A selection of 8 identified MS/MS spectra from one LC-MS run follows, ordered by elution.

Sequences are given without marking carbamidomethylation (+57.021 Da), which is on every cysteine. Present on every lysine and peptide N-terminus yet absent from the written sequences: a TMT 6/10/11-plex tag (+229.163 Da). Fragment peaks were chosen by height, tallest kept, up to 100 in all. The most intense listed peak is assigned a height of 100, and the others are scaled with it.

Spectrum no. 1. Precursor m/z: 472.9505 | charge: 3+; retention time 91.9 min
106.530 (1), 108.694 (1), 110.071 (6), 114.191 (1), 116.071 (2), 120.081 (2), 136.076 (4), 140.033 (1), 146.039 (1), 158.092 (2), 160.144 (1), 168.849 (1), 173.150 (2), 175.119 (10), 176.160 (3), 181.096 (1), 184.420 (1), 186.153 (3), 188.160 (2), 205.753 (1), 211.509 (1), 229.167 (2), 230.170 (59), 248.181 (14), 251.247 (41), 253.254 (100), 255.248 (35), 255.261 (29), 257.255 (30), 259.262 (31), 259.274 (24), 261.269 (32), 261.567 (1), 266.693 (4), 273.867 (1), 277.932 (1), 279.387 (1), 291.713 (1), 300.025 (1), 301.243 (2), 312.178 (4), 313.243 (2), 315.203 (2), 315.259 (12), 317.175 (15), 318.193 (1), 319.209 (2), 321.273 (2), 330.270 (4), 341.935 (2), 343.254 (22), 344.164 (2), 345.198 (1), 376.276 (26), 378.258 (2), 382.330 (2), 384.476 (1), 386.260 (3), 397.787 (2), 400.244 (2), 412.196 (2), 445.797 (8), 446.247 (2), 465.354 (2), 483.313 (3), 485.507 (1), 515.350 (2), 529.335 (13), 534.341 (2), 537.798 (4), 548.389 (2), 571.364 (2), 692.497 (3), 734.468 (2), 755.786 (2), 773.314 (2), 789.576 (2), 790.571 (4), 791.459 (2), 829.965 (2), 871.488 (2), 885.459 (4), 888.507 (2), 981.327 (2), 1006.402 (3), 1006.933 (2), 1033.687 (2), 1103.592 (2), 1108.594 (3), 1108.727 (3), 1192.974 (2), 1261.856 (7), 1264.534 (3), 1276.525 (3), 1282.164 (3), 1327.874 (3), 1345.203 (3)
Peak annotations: 175.12 (y1 +R); 266.69 (y2^2 +K); 791.46 (y5 +SGD); 888.51 (y6 +P); 537.80 (y7^2 +W); 343.25 (b1 +L); 529.34 (b2 +W); 885.46 (b6); 158.09 (y1-NH3); 515.35 (y2-NH3); 315.20 (y3-H2O^2); 871.49 (y6-NH3); 315.26 (a1); 230.17 (intact tag)
Proposed peptide: LWPSGDKR (confidence 0.90)
Formula: C59[13C]8H107N15[15N]2O16
Calculated mass: 1415.8291 Da
Explained intensity: 21%
Protein: Phosphoribosylaminoimidazole carboxylase / phosphoribosylaminoimidazole-succinocarboxamide synthase (MGAL_10B064041, A0A8B6DDU4)
Organism: Mytilus galloprovincialis

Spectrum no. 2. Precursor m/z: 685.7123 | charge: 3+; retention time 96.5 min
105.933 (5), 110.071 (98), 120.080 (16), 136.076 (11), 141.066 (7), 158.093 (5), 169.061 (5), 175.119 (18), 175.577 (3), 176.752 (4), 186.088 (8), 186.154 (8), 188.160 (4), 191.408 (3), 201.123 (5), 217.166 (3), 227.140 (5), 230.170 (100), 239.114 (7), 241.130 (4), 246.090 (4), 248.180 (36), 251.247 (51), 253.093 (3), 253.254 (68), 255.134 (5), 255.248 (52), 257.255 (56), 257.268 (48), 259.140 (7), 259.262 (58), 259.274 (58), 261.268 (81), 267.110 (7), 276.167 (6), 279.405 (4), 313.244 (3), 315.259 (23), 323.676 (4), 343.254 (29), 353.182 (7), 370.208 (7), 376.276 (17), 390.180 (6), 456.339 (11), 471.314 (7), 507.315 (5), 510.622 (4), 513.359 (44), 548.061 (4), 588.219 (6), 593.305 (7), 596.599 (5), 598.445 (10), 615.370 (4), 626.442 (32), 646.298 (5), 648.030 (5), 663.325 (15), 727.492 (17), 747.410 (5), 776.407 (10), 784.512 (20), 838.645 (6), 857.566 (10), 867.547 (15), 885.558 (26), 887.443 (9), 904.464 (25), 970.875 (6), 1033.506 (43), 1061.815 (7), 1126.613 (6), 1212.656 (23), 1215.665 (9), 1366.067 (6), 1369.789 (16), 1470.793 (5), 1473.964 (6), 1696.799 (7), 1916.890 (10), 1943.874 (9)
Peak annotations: 175.12 (y1 +R); 276.17 (y2 +T); 663.33 (y5 +QQM); 776.41 (y6 +I); 904.46 (y7 +Q); 1033.51 (y8 +E); 343.25 (b1 +L); 456.34 (b2 +L); 513.36 (b3 +G); 626.44 (b4 +L); 727.49 (b5 +T); 784.51 (b6 +G); 885.56 (b7 +T); 158.09 (y1-NH3); 259.14 (y2-NH3); 390.18 (y3-NH3); 646.30 (y5-NH3); 887.44 (y7-NH3); 867.55 (b7-H2O); 315.26 (a1); 598.45 (a4); 857.57 (a7); 370.21 (internal-QIQ); 110.07 (imm H); 230.17 (intact tag)
Proposed peptide: LLGLTGTHEQIQQMTR (confidence 0.99)
Formula: C85[13C]4H152N25[15N]O27S
Calculated mass: 2054.1145 Da
Explained intensity: 42%
Protein: Protein SCO1/2 (MGAL_10B071548, A0A8B6FNK2)
Organism: Mytilus galloprovincialis

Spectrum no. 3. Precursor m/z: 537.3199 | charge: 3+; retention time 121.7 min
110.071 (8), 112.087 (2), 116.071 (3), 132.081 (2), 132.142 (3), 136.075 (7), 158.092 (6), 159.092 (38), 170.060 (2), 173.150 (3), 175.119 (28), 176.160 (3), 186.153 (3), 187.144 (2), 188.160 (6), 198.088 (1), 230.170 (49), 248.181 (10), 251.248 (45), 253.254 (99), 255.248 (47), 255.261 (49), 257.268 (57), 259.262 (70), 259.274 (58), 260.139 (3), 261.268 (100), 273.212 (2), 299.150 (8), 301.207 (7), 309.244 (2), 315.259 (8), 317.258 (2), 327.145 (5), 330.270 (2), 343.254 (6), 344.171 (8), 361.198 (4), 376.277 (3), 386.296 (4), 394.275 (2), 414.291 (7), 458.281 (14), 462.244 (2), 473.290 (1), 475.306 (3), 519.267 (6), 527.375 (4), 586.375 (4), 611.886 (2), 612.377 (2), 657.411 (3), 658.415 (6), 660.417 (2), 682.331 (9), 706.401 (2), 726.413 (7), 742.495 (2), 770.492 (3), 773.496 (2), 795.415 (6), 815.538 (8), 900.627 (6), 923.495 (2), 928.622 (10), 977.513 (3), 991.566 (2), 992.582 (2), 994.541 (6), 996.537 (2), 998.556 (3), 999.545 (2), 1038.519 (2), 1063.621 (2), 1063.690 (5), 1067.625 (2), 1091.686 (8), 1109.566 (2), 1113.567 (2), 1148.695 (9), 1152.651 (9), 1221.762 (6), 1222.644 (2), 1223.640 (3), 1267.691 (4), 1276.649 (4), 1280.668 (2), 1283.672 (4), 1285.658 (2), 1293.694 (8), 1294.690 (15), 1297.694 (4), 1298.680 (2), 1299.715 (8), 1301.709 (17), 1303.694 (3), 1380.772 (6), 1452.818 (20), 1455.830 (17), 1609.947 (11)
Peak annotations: 175.12 (y1 +R); 361.20 (y2 +W); 462.24 (y3 +T); 519.27 (y4 +G); 260.14 (y4^2); 682.33 (y5 +Y); 795.42 (y6 +L); 1267.69 (y8 +DK); 343.25 (b1 +L); 458.28 (b2 +D); 815.54 (b3 +K); 928.62 (b4 +L); 1091.69 (b5 +Y); 158.09 (y1-NH3); 344.17 (y2-NH3); 315.26 (a1); 900.63 (a4); 1063.69 (a5); 1609.95 (prec); 112.09 (imm R-NH3); 136.08 (imm Y); 159.09 (imm W); 230.17 (intact tag)
Proposed peptide: LDKLYGTWR (confidence 0.99)
Formula: C70[13C]8H122N16[15N]2O18
Calculated mass: 1608.9394 Da
Explained intensity: 23%
Protein: Large subunit ribosomal protein L4e (MGAL_10B017633, A0A8B6BT14)
Organism: Mytilus galloprovincialis

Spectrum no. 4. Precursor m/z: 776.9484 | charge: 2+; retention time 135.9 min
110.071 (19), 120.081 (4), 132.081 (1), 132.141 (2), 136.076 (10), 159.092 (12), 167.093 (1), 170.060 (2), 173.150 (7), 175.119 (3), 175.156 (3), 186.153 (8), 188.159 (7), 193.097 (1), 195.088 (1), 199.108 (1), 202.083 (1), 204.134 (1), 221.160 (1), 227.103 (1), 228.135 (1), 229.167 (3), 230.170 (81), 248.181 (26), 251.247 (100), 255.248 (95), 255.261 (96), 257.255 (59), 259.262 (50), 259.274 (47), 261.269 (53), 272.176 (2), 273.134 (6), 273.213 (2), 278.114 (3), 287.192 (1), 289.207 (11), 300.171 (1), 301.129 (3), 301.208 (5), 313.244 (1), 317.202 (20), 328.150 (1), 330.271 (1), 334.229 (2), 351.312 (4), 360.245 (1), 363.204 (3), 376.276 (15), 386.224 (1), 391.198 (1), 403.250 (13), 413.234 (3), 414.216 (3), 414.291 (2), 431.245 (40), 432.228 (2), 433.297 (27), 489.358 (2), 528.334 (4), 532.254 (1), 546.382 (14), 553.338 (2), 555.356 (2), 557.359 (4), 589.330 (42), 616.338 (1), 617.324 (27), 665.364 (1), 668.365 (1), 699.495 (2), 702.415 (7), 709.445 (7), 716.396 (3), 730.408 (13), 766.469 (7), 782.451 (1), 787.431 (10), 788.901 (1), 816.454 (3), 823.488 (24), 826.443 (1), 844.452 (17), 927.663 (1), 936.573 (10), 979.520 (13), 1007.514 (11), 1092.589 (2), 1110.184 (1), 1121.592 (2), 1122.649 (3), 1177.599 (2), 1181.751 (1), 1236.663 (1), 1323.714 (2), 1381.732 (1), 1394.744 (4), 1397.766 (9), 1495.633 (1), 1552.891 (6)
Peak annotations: 376.28 (y1 +K); 433.30 (y2 +G); 546.38 (y3 +I); 709.45 (y4 +Y); 766.47 (y5 +G); 823.49 (y6 +G); 936.57 (y7 +L); 1122.65 (y8 +W); 317.20 (b1 +S); 431.25 (b2 +N); 617.32 (b3 +W); 730.41 (b4 +L); 787.43 (b5 +G); 844.45 (b6 +G); 1007.51 (b7 +Y); 413.23 (b2-H2O); 414.22 (b2-NH3); 826.44 (b6-H2O); 289.21 (a1); 403.25 (a2); 589.33 (a3); 702.42 (a4); 816.45 (a6); 979.52 (a7); 1552.89 (prec); 228.14 (internal-LGG); 278.11 (internal-GGY); 391.20 (internal-LGGY); 136.08 (imm Y); 159.09 (imm W); 230.17 (intact tag)
Proposed peptide: SNWLGGYIGK (confidence 0.99)
Formula: C67[13C]8H115N15[15N]2O18
Calculated mass: 1551.8815 Da
Explained intensity: 40%

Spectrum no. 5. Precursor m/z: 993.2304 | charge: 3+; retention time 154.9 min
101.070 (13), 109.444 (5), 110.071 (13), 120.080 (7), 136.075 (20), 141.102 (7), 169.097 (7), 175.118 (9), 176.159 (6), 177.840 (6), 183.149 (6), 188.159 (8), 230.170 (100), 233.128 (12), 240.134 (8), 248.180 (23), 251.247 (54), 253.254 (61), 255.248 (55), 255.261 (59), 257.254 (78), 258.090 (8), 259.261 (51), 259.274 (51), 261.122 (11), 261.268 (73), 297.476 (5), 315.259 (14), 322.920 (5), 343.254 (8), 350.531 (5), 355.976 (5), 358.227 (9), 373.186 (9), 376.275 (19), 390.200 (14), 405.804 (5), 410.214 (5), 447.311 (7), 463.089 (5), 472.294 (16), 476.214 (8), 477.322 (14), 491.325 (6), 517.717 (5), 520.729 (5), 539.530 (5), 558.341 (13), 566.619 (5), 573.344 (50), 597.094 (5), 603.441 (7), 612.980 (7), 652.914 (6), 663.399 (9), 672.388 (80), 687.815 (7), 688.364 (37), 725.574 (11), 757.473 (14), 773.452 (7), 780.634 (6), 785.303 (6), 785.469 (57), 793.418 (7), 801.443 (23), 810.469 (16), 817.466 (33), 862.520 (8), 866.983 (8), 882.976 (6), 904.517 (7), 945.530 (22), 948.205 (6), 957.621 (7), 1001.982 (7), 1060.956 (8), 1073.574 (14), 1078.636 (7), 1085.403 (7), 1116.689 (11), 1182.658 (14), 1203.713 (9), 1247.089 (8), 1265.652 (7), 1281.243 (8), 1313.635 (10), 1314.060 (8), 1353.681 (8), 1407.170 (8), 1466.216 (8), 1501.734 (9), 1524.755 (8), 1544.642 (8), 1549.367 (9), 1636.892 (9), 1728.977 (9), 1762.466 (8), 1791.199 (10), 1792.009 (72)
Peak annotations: 175.12 (y1 +R); 1116.69 (y8); 1203.71 (y9 +S); 1792.01 (y14); 343.25 (b1 +L); 472.29 (b2 +E); 573.34 (b3 +T); 817.47 (b5 +PF); 945.53 (b6 +Q); 1073.57 (b7 +Q); 315.26 (a1); 101.07 (imm Q); 120.08 (imm F); 136.08 (imm Y); 230.17 (intact tag)
Proposed peptide: LETPFQQIPYSQISLVSKPTSR (confidence 0.90)
Formula: C130[13C]8H223N31[15N]2O39
Calculated mass: 2976.6690 Da
Explained intensity: 24%
Protein: Vitellogenin domain-containing protein (MGAL_10B060088, A0A8B6F476)
Organism: Mytilus galloprovincialis

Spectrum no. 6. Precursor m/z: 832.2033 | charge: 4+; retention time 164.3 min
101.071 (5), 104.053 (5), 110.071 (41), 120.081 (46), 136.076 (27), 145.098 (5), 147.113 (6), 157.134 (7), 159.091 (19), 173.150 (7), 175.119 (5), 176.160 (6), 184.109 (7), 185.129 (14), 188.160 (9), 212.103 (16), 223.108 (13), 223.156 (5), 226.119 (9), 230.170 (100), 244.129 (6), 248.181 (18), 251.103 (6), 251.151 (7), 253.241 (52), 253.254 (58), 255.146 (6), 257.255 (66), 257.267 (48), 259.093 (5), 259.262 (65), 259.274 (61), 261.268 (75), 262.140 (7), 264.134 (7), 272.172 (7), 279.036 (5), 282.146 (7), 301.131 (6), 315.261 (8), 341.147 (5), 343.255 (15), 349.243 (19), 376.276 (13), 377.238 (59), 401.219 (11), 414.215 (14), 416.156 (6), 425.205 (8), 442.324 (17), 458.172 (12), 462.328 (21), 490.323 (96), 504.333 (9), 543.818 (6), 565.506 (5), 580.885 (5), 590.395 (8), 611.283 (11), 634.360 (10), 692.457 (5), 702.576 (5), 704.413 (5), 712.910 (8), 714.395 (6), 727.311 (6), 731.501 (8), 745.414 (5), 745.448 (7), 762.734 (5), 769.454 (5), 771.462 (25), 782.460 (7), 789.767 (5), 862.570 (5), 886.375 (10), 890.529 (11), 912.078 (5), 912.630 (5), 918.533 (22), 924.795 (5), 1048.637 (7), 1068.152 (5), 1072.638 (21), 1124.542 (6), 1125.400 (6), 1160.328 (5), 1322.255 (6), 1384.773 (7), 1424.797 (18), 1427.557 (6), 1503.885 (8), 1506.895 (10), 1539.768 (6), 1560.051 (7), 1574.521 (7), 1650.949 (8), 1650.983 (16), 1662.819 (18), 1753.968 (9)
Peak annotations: 376.28 (y1 +K); 634.36 (y3 +EE); 1048.64 (y5 +GK); 1424.80 (y8 +FTQ); 712.91 (y8^2); 769.45 (y9^2 +I); 1650.98 (y10 +L); 377.24 (b1 +F); 490.32 (b2 +I); 771.46 (b5 +PPS); 918.53 (b6 +F); 349.24 (a1); 462.33 (a2); 890.53 (a6); 264.13 (internal-PPS-H2O); 282.15 (internal-PPS); 414.22 (internal-YHL); 416.16 (internal-DYH); 458.17 (internal-PNMD); 101.07 (imm Q); 104.05 (imm M); 110.07 (imm H); 120.08 (imm F); 136.08 (imm Y); 230.17 (intact tag)
Proposed peptide: FIPPSFPNMDYHLIFTQGKEEK (confidence 0.90)
Formula: C148[13C]12H240N31[15N]3O40S
Calculated mass: 3324.7825 Da
Explained intensity: 38%
Protein: Minor histocompatibility antigen H13 (MGAL_10B020169, A0A8B6BPQ2)
Organism: Mytilus galloprovincialis

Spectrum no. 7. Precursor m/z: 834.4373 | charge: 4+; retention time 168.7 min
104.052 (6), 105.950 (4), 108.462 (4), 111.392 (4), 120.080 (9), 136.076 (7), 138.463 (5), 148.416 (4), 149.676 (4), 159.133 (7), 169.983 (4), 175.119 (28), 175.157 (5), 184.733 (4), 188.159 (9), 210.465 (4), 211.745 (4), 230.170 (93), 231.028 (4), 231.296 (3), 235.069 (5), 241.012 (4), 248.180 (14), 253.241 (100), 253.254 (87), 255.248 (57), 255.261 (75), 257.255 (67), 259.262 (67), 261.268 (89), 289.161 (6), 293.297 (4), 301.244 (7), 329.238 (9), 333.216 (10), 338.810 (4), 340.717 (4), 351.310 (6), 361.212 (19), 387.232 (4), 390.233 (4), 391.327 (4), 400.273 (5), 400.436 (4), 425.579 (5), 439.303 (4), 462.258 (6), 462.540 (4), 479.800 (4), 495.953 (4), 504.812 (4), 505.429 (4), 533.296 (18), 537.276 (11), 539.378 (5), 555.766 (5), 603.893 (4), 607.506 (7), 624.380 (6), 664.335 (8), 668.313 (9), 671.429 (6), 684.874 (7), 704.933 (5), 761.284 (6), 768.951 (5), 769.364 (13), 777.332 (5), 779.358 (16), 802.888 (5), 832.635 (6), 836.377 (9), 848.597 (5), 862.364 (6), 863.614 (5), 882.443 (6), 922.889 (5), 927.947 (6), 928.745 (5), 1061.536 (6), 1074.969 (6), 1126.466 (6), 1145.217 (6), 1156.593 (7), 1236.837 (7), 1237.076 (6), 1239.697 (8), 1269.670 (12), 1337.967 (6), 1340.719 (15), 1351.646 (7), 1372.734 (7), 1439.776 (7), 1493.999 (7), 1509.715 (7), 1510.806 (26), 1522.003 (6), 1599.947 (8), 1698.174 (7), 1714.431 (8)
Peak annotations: 175.12 (y1 +R); 289.16 (y2 +N); 537.28 (y4 +TF); 668.31 (y5 +M); 769.36 (y6 +T); 882.44 (y7 +L); 1239.70 (y8 +K); 684.87 (y9^2 +E); 361.21 (b1 +M); 462.26 (b2 +T); 533.30 (b3 +A); 664.34 (b4 +M); 779.36 (b5 +D); 836.38 (b6 +G); 1269.67 (y19-H2O^2); 333.22 (a1); 104.05 (imm M); 120.08 (imm F); 230.17 (intact tag)
Proposed peptide: MTAMDGASKNAGEMIEKLTMTFNR (confidence 0.99)
Formula: C133[13C]12H243N34[15N]3O43S4
Calculated mass: 3333.7162 Da
Explained intensity: 23%
Protein: ATP synthase subunit gamma (MGAL_10B036546, A0A8B6GU32)
Organism: Mytilus galloprovincialis

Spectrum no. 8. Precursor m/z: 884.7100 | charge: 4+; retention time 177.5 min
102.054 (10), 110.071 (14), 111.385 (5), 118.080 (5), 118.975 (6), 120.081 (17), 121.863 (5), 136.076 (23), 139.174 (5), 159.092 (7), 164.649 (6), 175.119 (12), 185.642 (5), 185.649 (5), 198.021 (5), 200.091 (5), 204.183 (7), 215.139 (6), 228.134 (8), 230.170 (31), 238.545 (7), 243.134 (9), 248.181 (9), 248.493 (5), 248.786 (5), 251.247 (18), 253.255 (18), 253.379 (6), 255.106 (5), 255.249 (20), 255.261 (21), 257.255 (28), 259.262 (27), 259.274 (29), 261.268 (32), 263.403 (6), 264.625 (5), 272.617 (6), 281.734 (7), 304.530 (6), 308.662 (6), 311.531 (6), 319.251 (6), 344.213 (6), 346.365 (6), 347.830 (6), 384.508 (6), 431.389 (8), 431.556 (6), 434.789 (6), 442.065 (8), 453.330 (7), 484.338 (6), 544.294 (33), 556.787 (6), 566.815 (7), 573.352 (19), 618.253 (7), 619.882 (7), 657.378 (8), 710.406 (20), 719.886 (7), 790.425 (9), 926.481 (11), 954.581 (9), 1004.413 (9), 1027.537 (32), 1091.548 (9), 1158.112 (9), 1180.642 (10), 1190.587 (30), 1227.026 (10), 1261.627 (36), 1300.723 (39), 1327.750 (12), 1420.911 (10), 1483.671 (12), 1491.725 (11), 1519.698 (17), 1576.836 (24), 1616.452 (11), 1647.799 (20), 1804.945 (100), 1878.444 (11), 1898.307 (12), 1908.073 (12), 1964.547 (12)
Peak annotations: 175.12 (y1 +R); 573.35 (y4 +WLV); 710.41 (y5 +H); 926.48 (y7 +SE); 1027.54 (y8 +T); 1190.59 (y9 +Y); 1261.63 (y10 +A); 1519.70 (y12 +EE); 344.21 (b1 +N); 544.29 (b3 +AE); 657.38 (b4 +I); 1300.72 (b8); 1576.84 (b10 +FE); 1804.95 (b12 +LD); 102.05 (imm E); 110.07 (imm H); 120.08 (imm F); 136.08 (imm Y); 159.09 (imm W); 230.17 (intact tag)
Proposed peptide: NAEIGNKDFELDVLEEAYTSEHWLVR (confidence 0.99)
Formula: C153[13C]8H245N37[15N]2O50
Calculated mass: 3534.8037 Da
Explained intensity: 43%
Protein: Dolichyl-diphosphooligosaccharide--protein glycosyltransferase subunit STT3A (MGAL_10B015109, A0A8B6H044)
Organism: Mytilus galloprovincialis

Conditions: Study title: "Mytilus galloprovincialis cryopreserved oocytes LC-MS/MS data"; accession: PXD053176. The sample was prepared from Mytilus galloprovincialis. Experimental condition: material: oocytes; multiplexed conditions: seawater control, DMSO 1.5 M, ethylene glycol 1.5 M, each cryoprotectant with flash freezing or monitored slow freezing; fraction: 8. Digestion was done with trypsin. Acquired on LTQ Orbitrap Elite.